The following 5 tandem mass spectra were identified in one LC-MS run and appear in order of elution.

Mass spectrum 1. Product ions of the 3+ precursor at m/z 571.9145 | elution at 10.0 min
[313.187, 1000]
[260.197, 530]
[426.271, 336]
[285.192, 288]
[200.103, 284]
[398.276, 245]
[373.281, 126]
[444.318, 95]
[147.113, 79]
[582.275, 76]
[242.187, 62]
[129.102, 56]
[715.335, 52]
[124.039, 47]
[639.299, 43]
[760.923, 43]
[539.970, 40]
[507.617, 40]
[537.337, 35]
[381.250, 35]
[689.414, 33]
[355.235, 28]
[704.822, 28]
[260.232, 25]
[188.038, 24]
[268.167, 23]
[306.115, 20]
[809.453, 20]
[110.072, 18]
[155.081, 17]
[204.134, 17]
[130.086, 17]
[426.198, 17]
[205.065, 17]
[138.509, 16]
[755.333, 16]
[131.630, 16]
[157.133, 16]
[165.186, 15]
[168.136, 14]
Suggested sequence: GM(ox)TMNPVDHPNGGGEGK, 0.90
Ion assignments:
[313.187, 1000] "unassigned"
[260.197, 530] "unassigned"
[426.271, 336] "unassigned"
[285.192, 288] "unassigned"
[200.103, 284] "unassigned"
[398.276, 245] "unassigned"
[373.281, 126] "unassigned"
[444.318, 95] "unassigned"
[147.113, 79] "y1"
[582.275, 76] "y12 2+"
[242.187, 62] "unassigned"
[129.102, 56] "y1-H2O"
[715.335, 52] "y8"
[124.039, 47] "unassigned"
[639.299, 43] "y13 2+"
[760.923, 43] "unassigned"
[539.970, 40] "unassigned"
[507.617, 40] "unassigned"
[537.337, 35] "unassigned"
[381.250, 35] "unassigned"
[689.414, 33] "unassigned"
[355.235, 28] "unassigned"
[704.822, 28] "y14 2+"
[260.232, 25] "unassigned"
[188.038, 24] "unassigned"
[268.167, 23] "unassigned"
[306.115, 20] "b3"
[809.453, 20] "unassigned"
[110.072, 18] "immonium H"
[155.081, 17] "unassigned"
[204.134, 17] "y2"
[130.086, 17] "y1-NH3"
[426.198, 17] "unassigned"
[205.065, 17] "b2"
[138.509, 16] "unassigned"
[755.333, 16] "y15 2+"
[131.630, 16] "unassigned"
[157.133, 16] "unassigned"
[165.186, 15] "unassigned"
[168.136, 14] "unassigned"

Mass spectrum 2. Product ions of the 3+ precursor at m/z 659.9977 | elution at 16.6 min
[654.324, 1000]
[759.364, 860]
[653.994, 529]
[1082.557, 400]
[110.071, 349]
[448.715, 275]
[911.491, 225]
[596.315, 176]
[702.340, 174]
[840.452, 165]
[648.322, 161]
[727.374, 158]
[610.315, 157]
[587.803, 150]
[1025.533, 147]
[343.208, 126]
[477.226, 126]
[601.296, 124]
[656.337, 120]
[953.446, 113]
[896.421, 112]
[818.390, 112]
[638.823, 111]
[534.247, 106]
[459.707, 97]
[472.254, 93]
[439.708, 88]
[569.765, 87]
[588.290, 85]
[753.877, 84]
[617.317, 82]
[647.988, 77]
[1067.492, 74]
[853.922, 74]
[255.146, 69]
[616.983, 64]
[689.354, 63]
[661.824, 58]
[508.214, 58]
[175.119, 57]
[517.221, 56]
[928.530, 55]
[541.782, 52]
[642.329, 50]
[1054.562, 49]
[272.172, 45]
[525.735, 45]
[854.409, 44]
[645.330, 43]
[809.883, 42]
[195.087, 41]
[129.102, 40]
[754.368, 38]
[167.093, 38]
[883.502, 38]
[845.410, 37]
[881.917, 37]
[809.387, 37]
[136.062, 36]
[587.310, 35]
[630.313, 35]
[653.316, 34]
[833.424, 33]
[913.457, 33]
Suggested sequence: EAARLDALANGHGTEEAPR, 0.99
Ion assignments:
[654.324, 1000] "precursor-NH3 3+"
[759.364, 860] "y7"
[653.994, 529] "precursor-H2O 3+"
[1082.557, 400] "b11"
[110.071, 349] "immonium H"
[448.715, 275] "y8 2+"
[911.491, 225] "b9"
[596.315, 176] "unassigned"
[702.340, 174] "y6"
[840.452, 165] "b8"
[648.322, 161] "unassigned"
[727.374, 158] "b7"
[610.315, 157] "b12 2+"
[587.803, 150] "unassigned"
[1025.533, 147] "b10"
[343.208, 126] "y3"
[477.226, 126] "y9 2+"
[601.296, 124] "y5"
[656.337, 120] "b6"
[953.446, 113] "y9"
[896.421, 112] "y8"
[818.390, 112] "b16 2+"
[638.823, 111] "b13 2+"
[534.247, 106] "y10 2+"
[459.707, 97] "unassigned"
[472.254, 93] "y4"
[439.708, 88] "y8-H2O 2+"
[569.765, 87] "y11 2+"
[588.290, 85] "unassigned"
[753.877, 84] "b15 2+"
[617.317, 82] "y18 3+ 13C"
[647.988, 77] "unassigned"
[1067.492, 74] "y10"
[853.922, 74] "b17 2+"
[255.146, 69] "y2-NH3"
[616.983, 64] "y18 3+"
[689.354, 63] "b14 2+"
[661.824, 58] "y13 2+"
[508.214, 58] "unassigned"
[175.119, 57] "y1"
[517.221, 56] "unassigned"
[928.530, 55] "unassigned"
[541.782, 52] "b11 2+"
[642.329, 50] "unassigned"
[1054.562, 49] "a11"
[272.172, 45] "y2"
[525.735, 45] "y10-NH3 2+"
[854.409, 44] "unassigned"
[645.330, 43] "unassigned"
[809.883, 42] "b16-NH3 2+"
[195.087, 41] "int. GH"
[129.102, 40] "unassigned"
[754.368, 38] "unassigned"
[167.093, 38] "int. GH-CO"
[883.502, 38] "a9"
[845.410, 37] "unassigned"
[881.917, 37] "unassigned"
[809.387, 37] "b16-H2O 2+"
[136.062, 36] "unassigned"
[587.310, 35] "unassigned"
[630.313, 35] "b13-NH3 2+"
[653.316, 34] "y13-NH3 2+"
[833.424, 33] "unassigned"
[913.457, 33] "unassigned"

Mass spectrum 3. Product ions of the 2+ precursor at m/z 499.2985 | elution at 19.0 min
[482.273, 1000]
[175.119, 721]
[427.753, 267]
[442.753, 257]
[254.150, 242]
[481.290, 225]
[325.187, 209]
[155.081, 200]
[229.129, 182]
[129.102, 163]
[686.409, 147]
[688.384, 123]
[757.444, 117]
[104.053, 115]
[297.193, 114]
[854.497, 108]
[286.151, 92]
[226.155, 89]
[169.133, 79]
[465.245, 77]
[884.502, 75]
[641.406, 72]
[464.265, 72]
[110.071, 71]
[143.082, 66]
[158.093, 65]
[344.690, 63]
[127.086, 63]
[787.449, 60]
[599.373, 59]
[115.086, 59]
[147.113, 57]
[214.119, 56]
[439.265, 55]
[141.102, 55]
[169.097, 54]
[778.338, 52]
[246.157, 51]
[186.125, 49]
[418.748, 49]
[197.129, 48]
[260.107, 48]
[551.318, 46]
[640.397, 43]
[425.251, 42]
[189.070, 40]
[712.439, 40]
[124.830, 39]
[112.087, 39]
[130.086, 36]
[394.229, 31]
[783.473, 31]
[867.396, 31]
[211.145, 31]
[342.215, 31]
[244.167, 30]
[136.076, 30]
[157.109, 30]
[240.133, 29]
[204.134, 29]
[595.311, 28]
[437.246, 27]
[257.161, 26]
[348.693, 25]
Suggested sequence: IPVHFVTGK, 0.90
Ion assignments:
[482.273, 1000] "unassigned"
[175.119, 721] "unassigned"
[427.753, 267] "unassigned"
[442.753, 257] "y8 2+"
[254.150, 242] "unassigned"
[481.290, 225] "unassigned"
[325.187, 209] "unassigned"
[155.081, 200] "unassigned"
[229.129, 182] "unassigned"
[129.102, 163] "y1-H2O"
[686.409, 147] "unassigned"
[688.384, 123] "y6"
[757.444, 117] "unassigned"
[104.053, 115] "unassigned"
[297.193, 114] "unassigned"
[854.497, 108] "unassigned"
[286.151, 92] "unassigned"
[226.155, 89] "unassigned"
[169.133, 79] "unassigned"
[465.245, 77] "unassigned"
[884.502, 75] "y8"
[641.406, 72] "unassigned"
[464.265, 72] "unassigned"
[110.071, 71] "immonium H"
[143.082, 66] "unassigned"
[158.093, 65] "unassigned"
[344.690, 63] "y6 2+"
[127.086, 63] "unassigned"
[787.449, 60] "y7"
[599.373, 59] "unassigned"
[115.086, 59] "unassigned"
[147.113, 57] "y1"
[214.119, 56] "unassigned"
[439.265, 55] "unassigned"
[141.102, 55] "unassigned"
[169.097, 54] "unassigned"
[778.338, 52] "unassigned"
[246.157, 51] "unassigned"
[186.125, 49] "y2-H2O"
[418.748, 49] "unassigned"
[197.129, 48] "unassigned"
[260.107, 48] "unassigned"
[551.318, 46] "y5"
[640.397, 43] "unassigned"
[425.251, 42] "unassigned"
[189.070, 40] "unassigned"
[712.439, 40] "unassigned"
[124.830, 39] "unassigned"
[112.087, 39] "unassigned"
[130.086, 36] "y1-NH3"
[394.229, 31] "y7 2+"
[783.473, 31] "unassigned"
[867.396, 31] "unassigned"
[211.145, 31] "b2"
[342.215, 31] "unassigned"
[244.167, 30] "unassigned"
[136.076, 30] "unassigned"
[157.109, 30] "unassigned"
[240.133, 29] "unassigned"
[204.134, 29] "y2"
[595.311, 28] "unassigned"
[437.246, 27] "unassigned"
[257.161, 26] "unassigned"
[348.693, 25] "unassigned"

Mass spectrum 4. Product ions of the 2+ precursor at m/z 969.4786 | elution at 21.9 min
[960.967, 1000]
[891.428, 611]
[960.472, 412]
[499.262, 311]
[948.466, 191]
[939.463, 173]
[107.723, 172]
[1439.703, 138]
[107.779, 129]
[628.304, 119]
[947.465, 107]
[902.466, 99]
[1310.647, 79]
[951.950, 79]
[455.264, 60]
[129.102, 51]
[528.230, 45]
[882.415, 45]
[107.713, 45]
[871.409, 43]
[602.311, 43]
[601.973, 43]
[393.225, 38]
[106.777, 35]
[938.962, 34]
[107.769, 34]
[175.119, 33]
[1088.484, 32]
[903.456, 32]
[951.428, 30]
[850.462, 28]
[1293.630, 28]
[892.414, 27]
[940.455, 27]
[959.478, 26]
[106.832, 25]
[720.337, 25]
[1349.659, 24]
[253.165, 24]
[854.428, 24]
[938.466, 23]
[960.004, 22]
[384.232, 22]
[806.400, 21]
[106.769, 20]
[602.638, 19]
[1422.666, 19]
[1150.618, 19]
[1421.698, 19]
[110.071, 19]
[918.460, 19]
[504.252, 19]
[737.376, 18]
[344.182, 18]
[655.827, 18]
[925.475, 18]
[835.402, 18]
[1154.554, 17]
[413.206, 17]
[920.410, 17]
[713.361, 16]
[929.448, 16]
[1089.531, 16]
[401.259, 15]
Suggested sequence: IRNDEPAYETAREFAR, 0.90
Ion assignments:
[960.967, 1000] "precursor-NH3 2+"
[891.428, 611] "unassigned"
[960.472, 412] "precursor-H2O 2+"
[499.262, 311] "b4"
[948.466, 191] "unassigned"
[939.463, 173] "unassigned"
[107.723, 172] "unassigned"
[1439.703, 138] "y12"
[107.779, 129] "unassigned"
[628.304, 119] "b5"
[947.465, 107] "unassigned"
[902.466, 99] "unassigned"
[1310.647, 79] "y11"
[951.950, 79] "unassigned"
[455.264, 60] "unassigned"
[129.102, 51] "unassigned"
[528.230, 45] "unassigned"
[882.415, 45] "b15 2+"
[107.713, 45] "unassigned"
[871.409, 43] "unassigned"
[602.311, 43] "unassigned"
[601.973, 43] "unassigned"
[393.225, 38] "y3"
[106.777, 35] "unassigned"
[938.962, 34] "unassigned"
[107.769, 34] "unassigned"
[175.119, 33] "y1"
[1088.484, 32] "b9"
[903.456, 32] "unassigned"
[951.428, 30] "unassigned"
[850.462, 28] "y7"
[1293.630, 28] "y11-NH3"
[892.414, 27] "unassigned"
[940.455, 27] "unassigned"
[959.478, 26] "unassigned"
[106.832, 25] "unassigned"
[720.337, 25] "y12 2+"
[1349.659, 24] "unassigned"
[253.165, 24] "b2-NH3"
[854.428, 24] "unassigned"
[938.466, 23] "unassigned"
[960.004, 22] "unassigned"
[384.232, 22] "b3"
[806.400, 21] "unassigned"
[106.769, 20] "unassigned"
[602.638, 19] "unassigned"
[1422.666, 19] "y12-NH3"
[1150.618, 19] "unassigned"
[1421.698, 19] "y12-H2O"
[110.071, 19] "unassigned"
[918.460, 19] "unassigned"
[504.252, 19] "y4-H2O"
[737.376, 18] "unassigned"
[344.182, 18] "unassigned"
[655.827, 18] "y11 2+"
[925.475, 18] "unassigned"
[835.402, 18] "unassigned"
[1154.554, 17] "unassigned"
[413.206, 17] "unassigned"
[920.410, 17] "unassigned"
[713.361, 16] "unassigned"
[929.448, 16] "unassigned"
[1089.531, 16] "unassigned"
[401.259, 15] "unassigned"

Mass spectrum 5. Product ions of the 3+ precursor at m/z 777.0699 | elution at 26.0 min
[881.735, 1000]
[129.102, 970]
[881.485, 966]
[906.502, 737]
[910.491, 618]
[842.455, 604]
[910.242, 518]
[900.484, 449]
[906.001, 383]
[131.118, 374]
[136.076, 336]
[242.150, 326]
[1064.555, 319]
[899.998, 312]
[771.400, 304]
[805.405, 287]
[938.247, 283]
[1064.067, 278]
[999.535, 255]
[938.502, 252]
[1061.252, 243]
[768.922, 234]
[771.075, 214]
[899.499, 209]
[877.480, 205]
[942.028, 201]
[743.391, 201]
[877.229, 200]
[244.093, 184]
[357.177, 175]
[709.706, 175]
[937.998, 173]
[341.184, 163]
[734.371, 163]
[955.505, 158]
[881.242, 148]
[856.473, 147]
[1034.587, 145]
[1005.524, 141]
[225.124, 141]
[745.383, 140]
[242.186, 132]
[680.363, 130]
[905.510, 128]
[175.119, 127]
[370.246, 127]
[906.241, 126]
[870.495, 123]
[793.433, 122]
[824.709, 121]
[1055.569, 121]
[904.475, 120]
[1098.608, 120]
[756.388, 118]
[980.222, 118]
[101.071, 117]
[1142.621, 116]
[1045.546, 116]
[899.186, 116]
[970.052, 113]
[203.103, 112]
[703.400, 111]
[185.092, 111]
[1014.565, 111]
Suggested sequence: TTEDAKFMKAQTRYLEAVAR, 0.90
Ion assignments:
[881.735, 1000] "unassigned"
[129.102, 970] "unassigned"
[881.485, 966] "unassigned"
[906.502, 737] "y15 2+"
[910.491, 618] "unassigned"
[842.455, 604] "y14 2+"
[910.242, 518] "unassigned"
[900.484, 449] "unassigned"
[906.001, 383] "unassigned"
[131.118, 374] "unassigned"
[136.076, 336] "immonium Y"
[242.150, 326] "int. AVA"
[1064.555, 319] "unassigned"
[899.998, 312] "unassigned"
[771.400, 304] "precursor-NH3 3+"
[805.405, 287] "unassigned"
[938.247, 283] "unassigned"
[1064.067, 278] "unassigned"
[999.535, 255] "y17 2+"
[938.502, 252] "unassigned"
[1061.252, 243] "unassigned"
[768.922, 234] "y13 2+"
[771.075, 214] "precursor-H2O 3+"
[899.499, 209] "unassigned"
[877.480, 205] "unassigned"
[942.028, 201] "y16 2+"
[743.391, 201] "y19 3+"
[877.229, 200] "unassigned"
[244.093, 184] "unassigned"
[357.177, 175] "unassigned"
[709.706, 175] "y18 3+"
[937.998, 173] "unassigned"
[341.184, 163] "unassigned"
[734.371, 163] "unassigned"
[955.505, 158] "unassigned"
[881.242, 148] "unassigned"
[856.473, 147] "unassigned"
[1034.587, 145] "unassigned"
[1005.524, 141] "unassigned"
[225.124, 141] "unassigned"
[745.383, 140] "unassigned"
[242.186, 132] "unassigned"
[680.363, 130] "unassigned"
[905.510, 128] "unassigned"
[175.119, 127] "y1"
[370.246, 127] "unassigned"
[906.241, 126] "unassigned"
[870.495, 123] "unassigned"
[793.433, 122] "unassigned"
[824.709, 121] "unassigned"
[1055.569, 121] "unassigned"
[904.475, 120] "unassigned"
[1098.608, 120] "unassigned"
[756.388, 118] "unassigned"
[980.222, 118] "unassigned"
[101.071, 117] "immonium Q"
[1142.621, 116] "unassigned"
[1045.546, 116] "unassigned"
[899.186, 116] "unassigned"
[970.052, 113] "unassigned"
[203.103, 112] "b2"
[703.400, 111] "y12 2+"
[185.092, 111] "b2-H2O"
[1014.565, 111] "unassigned"
Apparently also in the isolation window: LKQLTDSNIYQPDKPLEITVATDKENK/4 at m/z 776.17, with b2 242.186, b3 370.246, y6 734.371, y7 805.405, b8 900.484, y8 904.475, y9 1005.524

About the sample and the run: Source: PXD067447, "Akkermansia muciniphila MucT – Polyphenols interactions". Species of origin: Akkermansia muciniphila ATCC BAA-835. The sample: strain: MucT (ATCC BAA-835); material: cells; medium: basal medium; treatment: vehicle control; time: 12 h. Cleavage enzyme: trypsin. Instrument: Orbitrap Exploris 480 (fragmentation by HCD).